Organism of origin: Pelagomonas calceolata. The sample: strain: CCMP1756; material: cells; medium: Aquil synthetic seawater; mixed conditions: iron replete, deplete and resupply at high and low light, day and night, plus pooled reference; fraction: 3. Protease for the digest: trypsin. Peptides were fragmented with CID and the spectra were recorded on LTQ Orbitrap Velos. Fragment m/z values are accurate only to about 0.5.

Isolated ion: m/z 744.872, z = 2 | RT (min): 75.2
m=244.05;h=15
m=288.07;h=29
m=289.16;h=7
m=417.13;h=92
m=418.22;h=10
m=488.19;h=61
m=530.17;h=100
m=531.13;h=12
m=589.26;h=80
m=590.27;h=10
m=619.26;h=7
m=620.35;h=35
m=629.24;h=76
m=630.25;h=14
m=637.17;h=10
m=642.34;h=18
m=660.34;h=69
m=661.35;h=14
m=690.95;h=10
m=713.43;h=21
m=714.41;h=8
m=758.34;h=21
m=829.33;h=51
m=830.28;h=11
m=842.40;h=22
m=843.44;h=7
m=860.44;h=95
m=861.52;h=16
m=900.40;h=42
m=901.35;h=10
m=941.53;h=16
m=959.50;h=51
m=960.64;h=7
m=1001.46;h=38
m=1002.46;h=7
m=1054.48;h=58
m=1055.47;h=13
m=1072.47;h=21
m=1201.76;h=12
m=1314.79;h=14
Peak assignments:
y2 +IR	288.07
y4 +AE	488.19
y5 +T	589.26
y6 +A	660.34
y8 +EA	860.44
y9 +V	959.50
b4	530.17
b5 +V	629.24
b6 +E	758.34
b7 +A	829.33
b8 +A	900.40
b9 +T	1001.46
b10 +A	1072.47
b12 +EI	1314.79
y6-H2O	642.34
y7-H2O	713.43
y8-H2O	842.40
y9-H2O	941.53
b10-H2O	1054.48
b3 or y3	417.13
b4 M+1	531.13
y5 M+1	590.27
b5 M+1	630.25
y6 M+1	661.35
b7 M+1	830.28
y8 M+1	861.52
b8 M+1	901.35
y9 M+1	960.64
b9 M+1	1002.46
First choice: [Acetyl]-MDQLVEAATAEIR
How sure: very high
PTMs: acetylation on the N-terminus
Chemical formula: C62H105N17O23S
Calculated monoisotopic mass: 1487.7290 Da
Share of listed intensity explained: 89%
From protein: VHS domain-containing protein (PECAL_4P23260, A0A8J2X0G8)
Stretches of unproven order: M1-L4